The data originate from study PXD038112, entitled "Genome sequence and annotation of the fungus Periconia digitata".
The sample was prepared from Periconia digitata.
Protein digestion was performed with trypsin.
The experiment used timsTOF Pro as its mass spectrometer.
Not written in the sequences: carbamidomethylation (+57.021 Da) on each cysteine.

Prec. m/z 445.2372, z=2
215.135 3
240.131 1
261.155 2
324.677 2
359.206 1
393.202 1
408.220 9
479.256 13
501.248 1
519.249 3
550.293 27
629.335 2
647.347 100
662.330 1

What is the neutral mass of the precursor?
Using (m/z − 1.00728) × 2, the mass is 888.460 Da.

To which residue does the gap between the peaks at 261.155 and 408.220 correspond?
Difference 147.065, in line with phenylalanine (F) (residue mass 147.068).

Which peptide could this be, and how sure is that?
ELPAAFGGK
How sure: 0.99

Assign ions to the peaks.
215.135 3 a2
240.131 1 y5^2
261.155 2 y3
324.677 2 unassigned
359.206 1 unassigned
393.202 1 b4-18
408.220 9 y4
479.256 13 y5
501.248 1 unassigned
519.249 3 unassigned
550.293 27 y6
629.335 2 b6
647.347 100 y7
662.330 1 unassigned

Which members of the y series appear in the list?
y3, y4, y5, y6 and y7.

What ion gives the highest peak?
The peak at m/z 647.347 is assigned to y7, which represents the last 7 residues (PAAFGGK), charge 1+.

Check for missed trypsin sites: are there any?
Zero.